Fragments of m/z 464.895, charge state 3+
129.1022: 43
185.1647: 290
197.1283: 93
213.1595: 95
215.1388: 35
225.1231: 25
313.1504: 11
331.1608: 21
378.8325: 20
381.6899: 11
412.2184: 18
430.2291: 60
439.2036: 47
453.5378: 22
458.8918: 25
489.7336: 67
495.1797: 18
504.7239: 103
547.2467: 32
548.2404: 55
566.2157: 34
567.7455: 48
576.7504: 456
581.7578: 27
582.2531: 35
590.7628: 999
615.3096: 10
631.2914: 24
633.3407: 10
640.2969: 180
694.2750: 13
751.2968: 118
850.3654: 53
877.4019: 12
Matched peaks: 495.1797 is y3+ +C[+57.0215]C[+57.0215]R | 566.2157 is y4+ +A | 694.2750 is y5+ +Q | 751.2968 is y6+ +G | 850.3654 is y7+ +V | 489.7336 is y8++ +K | 547.2467 is y9++ +D | 590.7628 is y10++ +S | 640.2969 is y11++ +V | 213.1595 is b2+ +LV | 581.7578 is y10-H2O++ | 582.2531 is y10-NH3++ | 631.2914 is y11-H2O++ | 185.1647 is a2+ | 458.8918 is parent-H2O+++ | 313.1504 is int(SDK-H2O) | 331.1608 is int(SDK) | 430.2291 is int(VSDK)
Candidate: LVSDKVGQAC[+57.0215]C[+57.0215]R (prob. 99%)
Monoisotopic mass: 1391.6650 Da | Share of listed intensity explained: 68% | Backbone bonds with an ion: 9 of 11 | Precursor neutral mass: 1391.663 Da | Residues whose order the peaks leave open: C10-R12

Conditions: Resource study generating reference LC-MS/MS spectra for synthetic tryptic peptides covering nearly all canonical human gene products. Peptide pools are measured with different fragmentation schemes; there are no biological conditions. Recorded for this sample: run type: standard. Acquired with HCD fragmentation. No biological sample was used; the peptides were synthesised.